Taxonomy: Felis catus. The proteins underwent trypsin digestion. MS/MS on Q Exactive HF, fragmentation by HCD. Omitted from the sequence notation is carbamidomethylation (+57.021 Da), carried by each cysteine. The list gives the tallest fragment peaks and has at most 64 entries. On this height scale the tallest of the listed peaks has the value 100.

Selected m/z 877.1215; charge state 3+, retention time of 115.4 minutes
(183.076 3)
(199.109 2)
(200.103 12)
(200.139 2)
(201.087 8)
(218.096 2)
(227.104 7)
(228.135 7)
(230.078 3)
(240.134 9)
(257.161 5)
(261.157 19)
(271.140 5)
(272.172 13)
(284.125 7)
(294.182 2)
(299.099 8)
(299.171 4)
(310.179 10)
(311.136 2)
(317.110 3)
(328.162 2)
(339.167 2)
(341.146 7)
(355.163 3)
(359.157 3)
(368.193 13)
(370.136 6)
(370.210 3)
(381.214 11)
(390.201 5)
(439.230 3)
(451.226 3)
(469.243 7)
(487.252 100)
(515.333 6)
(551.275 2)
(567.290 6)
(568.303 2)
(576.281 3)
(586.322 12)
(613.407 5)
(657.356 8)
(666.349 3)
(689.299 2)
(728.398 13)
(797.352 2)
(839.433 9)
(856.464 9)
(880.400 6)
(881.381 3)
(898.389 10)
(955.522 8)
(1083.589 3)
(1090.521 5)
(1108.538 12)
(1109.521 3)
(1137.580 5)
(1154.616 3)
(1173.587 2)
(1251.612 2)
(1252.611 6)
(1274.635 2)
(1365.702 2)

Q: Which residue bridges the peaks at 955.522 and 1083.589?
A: The spacing of 128.067 matches glutamine (Q), whose residue mass is 128.059.

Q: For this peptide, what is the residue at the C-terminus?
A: It is lysine (K).

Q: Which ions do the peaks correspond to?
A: 261.157 y3 | 390.201 y4 | 487.252 y5 | 586.322 y6 | 657.356 y7 | 728.398 y8 | 856.464 y9 | 955.522 y10 | 1083.589 y11 | 1154.616 y12 | 201.087 b2 | 797.352 b8 | 898.389 b9 | 1108.538 b11 | 469.243 y5-H2O | 568.303 y6-H2O | 839.433 y9-NH3 | 1137.580 y12-NH3 | 183.076 b2-H2O | 1090.521 b11-H2O | 199.109 internal TP | 200.103 internal AQ | 200.139 internal QV-CO | 227.104 internal PE | 228.135 internal QV | 240.134 internal PAA | 271.140 internal AAQ | 284.125 internal GPE | 299.171 internal AQV | 328.162 internal QAQ | 341.146 internal PEGG | 355.163 internal PEQ | 359.157 internal EQT | 368.193 internal PAAQ | 370.210 internal VQAA | 439.230 internal PAAQA | 567.290 internal PAAQAQ | 666.349 internal PEQTPL

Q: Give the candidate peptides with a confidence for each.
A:
- AEGQGPEQTPLPAAQAQVQAAVPEGGK | very high

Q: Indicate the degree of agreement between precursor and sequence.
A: The error is +10.8 ppm, given a calculated m/z of 877.1121.

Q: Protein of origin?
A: Microtubule associated protein 6 (MAP6, A0ABI7ZTN6), residues 253 to 279.

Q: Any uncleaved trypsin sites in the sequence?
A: Count: 0.

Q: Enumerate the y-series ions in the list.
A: y3, y4, y5, y6, y7, y8, y9, y10, y11 and y12.